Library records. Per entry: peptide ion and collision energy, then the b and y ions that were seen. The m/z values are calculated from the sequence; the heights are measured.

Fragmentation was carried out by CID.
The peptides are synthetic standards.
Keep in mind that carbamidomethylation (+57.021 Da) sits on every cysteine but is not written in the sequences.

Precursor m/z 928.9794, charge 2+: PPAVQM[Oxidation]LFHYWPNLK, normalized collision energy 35
1386.666 100 = b(11)
471.293 95 = y(4)
855.927 55 = b(14)(2+)
799.385 35 = b(13)(2+)
1200.587 35 = b(10)
657.372 30 = y(5)
820.435 30 = y(6)
900.465 30 = b(8)
519.266 25 = b(9)(2+)
880.453 25 = y(14)(2+)
1037.524 25 = b(9)
957.494 20 = y(7)
1104.562 15 = y(8)
365.218 10 = b(4)
600.797 10 = b(10)(2+)
640.312 10 = b(6)
693.837 10 = b(11)(2+)
742.363 10 = b(12)(2+)
753.396 10 = b(7)
831.927 10 = y(13)(2+)
1217.647 10 = y(9)
493.277 5 = b(5)
796.408 5 = y(12)(2+)
1492.741 5 = y(11)

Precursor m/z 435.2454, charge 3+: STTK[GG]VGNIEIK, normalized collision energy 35
558.325 100 = y(9)(2+)
673.388 34 = y(6)
389.239 17 = y(3)
260.197 16 = y(2)
189.087 15 = b(2)
616.366 15 = y(5)
502.324 13 = y(4)
507.801 13 = y(8)(2+)
316.174 12 = b(5)(2+)
386.732 10 = y(7)(2+)
337.198 9 = y(6)(2+)
522.770 7 = b(9)(2+)
532.273 6 = b(4)
308.687 5 = y(5)(2+)
344.685 5 = b(6)(2+)
608.848 5 = y(10)(2+)
631.341 5 = b(5)
772.456 5 = y(7)
147.113 4 = y(1)
458.248 4 = b(8)(2+)
266.640 3 = b(4)(2+)
579.312 3 = b(10)(2+)
688.362 2 = b(6)
251.665 1 = y(4)(2+)
401.706 1 = b(7)(2+)

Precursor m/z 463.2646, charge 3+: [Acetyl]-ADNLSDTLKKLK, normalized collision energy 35
637.869 100 = y(11)(2+)
629.471 19 = y(5)
523.334 12 = y(9)(2+)
580.356 7 = y(10)(2+)
343.125 3 = b(3)
456.209 3 = b(4)
466.792 2 = y(8)(2+)
365.763 1 = y(6)(2+)
423.276 1 = y(7)(2+)

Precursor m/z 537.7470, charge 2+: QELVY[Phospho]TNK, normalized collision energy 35
605.233 100 = y(4)
704.302 31 = y(5)
409.196 28 = y(6)(2+)
362.203 16 = y(3)
817.386 16 = y(6)
258.108 5 = b(2)
352.654 5 = y(5)(2+)
371.193 4 = b(3)
470.261 3 = b(4)
261.156 1 = y(2)
473.718 1 = y(7)(2+)
928.381 1 = b(7)

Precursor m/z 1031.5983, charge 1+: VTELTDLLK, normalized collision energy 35
772.409 100 = b(7)
702.440 67 = y(6)
659.325 58 = b(6)
885.493 55 = b(8)
589.356 38 = y(5)
443.250 36 = b(4)
488.308 34 = y(4)
373.281 30 = y(3)
831.482 30 = y(7)
330.166 19 = b(3)
544.298 12 = b(5)
932.530 11 = y(8)

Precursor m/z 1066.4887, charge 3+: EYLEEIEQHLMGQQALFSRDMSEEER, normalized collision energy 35
1211.050 100 = y(20)(2+)
957.428 94 = y(16)(2+)
1082.499 85 = y(18)(2+)
1013.970 70 = y(17)(2+)
1267.592 63 = y(21)(2+)
891.907 57 = y(15)(2+)
1146.528 48 = y(19)(2+)
1138.479 38 = y(9)
780.319 29 = y(6)
1396.634 29 = y(23)(2+)
1332.113 28 = y(22)(2+)
1447.652 26 = b(24)(2+)
1034.468 22 = b(8)
1512.173 19 = b(25)(2+)
799.367 15 = y(13)(2+)
956.959 15 = b(16)(2+)
1284.611 15 = b(10)
1415.651 15 = b(11)
1171.527 13 = b(9)
1285.548 13 = y(10)
1453.176 12 = y(24)(2+)
643.278 11 = y(10)(2+)
1209.573 11 = b(20)(2+)
1030.493 10 = b(17)(2+)
699.820 9 = y(11)(2+)
895.346 9 = y(7)
800.869 8 = b(13)(2+)
863.397 8 = y(14)(2+)
664.282 7 = b(5)
735.338 7 = y(12)(2+)
864.898 7 = b(14)(2+)
1275.094 7 = b(21)(2+)
1398.632 7 = y(11)
433.204 6 = y(3)
900.417 6 = b(15)(2+)
906.409 6 = b(7)
1074.009 6 = b(18)(2+)
1383.131 6 = b(23)(2+)
1600.731 6 = b(13)
569.743 5 = y(9)(2+)
777.367 5 = b(6)
1152.060 5 = b(19)(2+)
1472.673 5 = b(12)
535.240 4 = b(4)
1051.447 4 = y(8)
1728.790 4 = b(14)
1782.807 4 = y(15)
304.162 3 = y(2)
406.197 3 = b(3)
586.267 3 = b(9)(2+)
1534.708 3 = y(25)(2+)
562.247 2 = y(4)
649.279 2 = y(5)
1799.827 2 = b(15)
1912.911 2 = b(16)
642.809 1 = b(10)(2+)
736.840 1 = b(12)(2+)
1469.669 1 = y(12)

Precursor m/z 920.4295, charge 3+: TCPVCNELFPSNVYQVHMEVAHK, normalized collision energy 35
1249.601 100 = y(21)(2+)
819.906 42 = y(14)(2+)
893.441 28 = y(15)(2+)
1151.541 22 = y(19)(2+)
950.488 15 = y(8)
1071.526 13 = y(18)(2+)
1241.609 8 = y(10)
714.360 6 = y(6)
861.323 6 = b(7)
1121.475 6 = b(9)
771.380 5 = y(13)(2+)
851.419 5 = y(7)
1014.504 5 = y(17)(2+)
1078.546 3 = y(9)
1201.075 3 = y(20)(2+)
355.209 2 = y(3)
458.207 2 = b(4)
583.320 2 = y(5)
618.237 2 = b(5)
621.308 2 = y(10)(2+)
732.280 2 = b(6)
974.407 2 = b(8)
1023.464 2 = b(17)(2+)
1153.506 2 = b(19)(2+)
1203.040 2 = b(20)(2+)
426.213 1 = y(7)(2+)
454.277 1 = y(4)
539.777 1 = y(9)(2+)
670.843 1 = y(11)(2+)
727.864 1 = y(12)(2+)
1638.806 1 = y(14)

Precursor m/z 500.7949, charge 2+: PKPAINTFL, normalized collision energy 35
775.435 100 = y(7)
226.155 52 = b(2)
279.170 32 = y(2)
435.248 31 = b(8)(2+)
722.420 29 = b(7)
621.372 26 = b(6)
869.488 22 = b(8)
507.329 12 = b(5)
380.218 9 = y(3)
394.245 6 = b(4)
607.345 5 = y(5)
361.713 4 = b(7)(2+)
494.261 4 = y(4)
903.530 3 = y(8)

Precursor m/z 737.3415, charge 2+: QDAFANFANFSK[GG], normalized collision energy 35
680.336 100 = y(5)
941.448 73 = y(7)
609.299 72 = y(4)
348.188 69 = y(2)
1012.485 69 = y(8)
827.405 62 = y(6)
495.256 54 = y(3)
261.156 41 = y(1)
1159.553 30 = y(9)
979.427 22 = b(9)
315.130 20 = b(3)
865.384 19 = b(8)
1126.495 19 = b(10)
1213.527 18 = b(11)
1230.590 17 = y(10)
647.278 15 = b(6)
462.198 12 = b(4)
794.347 12 = b(7)
533.235 11 = b(5)
615.799 9 = y(10)(2+)
244.093 8 = b(2)
580.280 6 = y(9)(2+)
673.312 6 = y(11)(2+)
471.227 3 = y(7)(2+)
1345.617 3 = y(11)
506.746 2 = y(8)(2+)
414.206 1 = y(6)(2+)

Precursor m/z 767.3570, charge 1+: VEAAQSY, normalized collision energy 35
499.251 100 = b(5)
586.283 74 = b(6)
397.172 32 = y(3)
539.246 31 = y(5)
371.193 20 = b(4)
300.155 18 = b(3)
468.209 12 = y(4)
229.118 5 = b(2)
269.113 2 = y(2)
668.289 2 = y(6)

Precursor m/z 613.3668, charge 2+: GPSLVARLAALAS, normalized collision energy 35
560.846 100 = b(12)(2+)
525.303 55 = b(6)
865.525 21 = b(9)
936.562 15 = b(10)
468.785 14 = b(10)(2+)
584.856 10 = y(12)(2+)
361.208 6 = y(4)
1049.647 6 = b(11)
772.468 5 = y(8)
454.266 4 = b(5)
290.171 2 = y(3)
681.404 2 = b(7)
794.488 2 = b(8)
433.266 1 = b(9)(2+)
701.430 1 = y(7)

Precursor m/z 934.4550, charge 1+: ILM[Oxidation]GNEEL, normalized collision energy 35
803.360 100 = b(7)
708.287 89 = y(6)
674.318 56 = b(6)
545.275 15 = b(5)
374.211 14 = b(3)
821.371 11 = y(7)
561.251 10 = y(5)
431.232 5 = b(4)
504.230 2 = y(4)
390.187 1 = y(3)

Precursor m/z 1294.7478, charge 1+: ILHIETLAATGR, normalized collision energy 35
689.394 100 = y(7)
891.530 85 = b(8)
962.567 73 = b(9)
1068.580 46 = y(10)
707.409 37 = b(6)
820.493 36 = b(7)
1063.615 35 = b(10)
1120.636 19 = b(11)
606.361 18 = b(5)
477.318 10 = b(4)
588.346 9 = y(6)
931.521 9 = y(9)
818.437 7 = y(8)
475.262 6 = y(5)
1181.664 5 = y(11)
364.234 3 = b(3)
404.225 2 = y(4)